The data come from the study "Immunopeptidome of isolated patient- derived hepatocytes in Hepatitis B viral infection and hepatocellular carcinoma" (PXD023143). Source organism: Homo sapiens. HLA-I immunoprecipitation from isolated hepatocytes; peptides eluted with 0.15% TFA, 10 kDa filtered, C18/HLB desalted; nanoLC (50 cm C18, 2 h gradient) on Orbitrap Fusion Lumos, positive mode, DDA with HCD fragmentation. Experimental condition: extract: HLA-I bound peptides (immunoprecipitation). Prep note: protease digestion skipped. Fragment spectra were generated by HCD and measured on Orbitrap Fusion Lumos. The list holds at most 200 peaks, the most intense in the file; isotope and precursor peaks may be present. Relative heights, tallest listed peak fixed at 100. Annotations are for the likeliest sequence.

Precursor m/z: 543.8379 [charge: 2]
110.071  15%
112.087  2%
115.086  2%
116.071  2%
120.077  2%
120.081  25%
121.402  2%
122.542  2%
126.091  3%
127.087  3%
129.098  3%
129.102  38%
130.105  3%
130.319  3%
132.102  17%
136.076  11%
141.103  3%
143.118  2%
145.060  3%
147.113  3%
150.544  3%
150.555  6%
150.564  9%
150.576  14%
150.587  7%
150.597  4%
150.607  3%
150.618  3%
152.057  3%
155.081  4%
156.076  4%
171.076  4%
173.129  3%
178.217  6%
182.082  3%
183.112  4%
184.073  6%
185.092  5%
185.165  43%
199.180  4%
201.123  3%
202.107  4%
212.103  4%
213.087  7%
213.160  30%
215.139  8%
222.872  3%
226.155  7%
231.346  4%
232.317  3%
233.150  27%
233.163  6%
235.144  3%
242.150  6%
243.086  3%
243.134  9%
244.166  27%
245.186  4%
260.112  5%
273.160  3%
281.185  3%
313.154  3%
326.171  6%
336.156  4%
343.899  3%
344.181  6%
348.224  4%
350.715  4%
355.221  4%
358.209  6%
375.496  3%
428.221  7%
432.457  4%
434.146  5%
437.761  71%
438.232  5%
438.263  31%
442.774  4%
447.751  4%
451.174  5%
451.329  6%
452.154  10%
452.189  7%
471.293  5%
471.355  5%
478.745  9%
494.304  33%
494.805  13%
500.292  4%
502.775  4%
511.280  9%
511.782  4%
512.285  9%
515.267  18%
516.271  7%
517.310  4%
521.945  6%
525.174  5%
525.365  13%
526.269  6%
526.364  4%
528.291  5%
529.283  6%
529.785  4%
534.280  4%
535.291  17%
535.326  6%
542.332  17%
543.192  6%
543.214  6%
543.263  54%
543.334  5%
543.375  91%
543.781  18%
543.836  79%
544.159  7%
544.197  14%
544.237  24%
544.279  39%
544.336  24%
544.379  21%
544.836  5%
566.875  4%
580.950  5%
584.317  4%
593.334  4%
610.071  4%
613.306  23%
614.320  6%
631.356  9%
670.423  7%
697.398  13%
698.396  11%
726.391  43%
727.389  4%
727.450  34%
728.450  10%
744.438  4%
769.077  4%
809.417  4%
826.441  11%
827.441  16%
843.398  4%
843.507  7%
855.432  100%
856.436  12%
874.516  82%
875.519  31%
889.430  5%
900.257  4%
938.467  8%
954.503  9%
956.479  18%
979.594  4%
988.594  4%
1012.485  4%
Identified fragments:
- 147.113: y1
- 244.166: y2
- 358.209: y3
- 471.293: y4
- 670.423: y6
- 727.450: y7
- 874.516: y8
- 437.761: y8 2+
- 494.304: y9 2+
- 213.160: b2
- 843.507: b8
- 129.102: y1-H2O
- 226.155: y2-H2O
- 185.165: a2
- 535.326: prec-NH3 2+
- 543.836: prec 2+
- 120.081: imm F
- 130.105: y1-H2O M+1
- 438.263: y8 2+ M+1
- 494.805: y9 2+ M+1
- 728.450: y7 M+1
- 875.519: y8 M+1
Best candidate: VLFGKALNPK
Estimated confidence: confident, 99%
Precursor error: +1.4 ppm; Protein match: ATP-binding cassette sub-family C member 3 (ABCC3, O15438); Protein positions: 709-718; Order taken from the database: K5-A6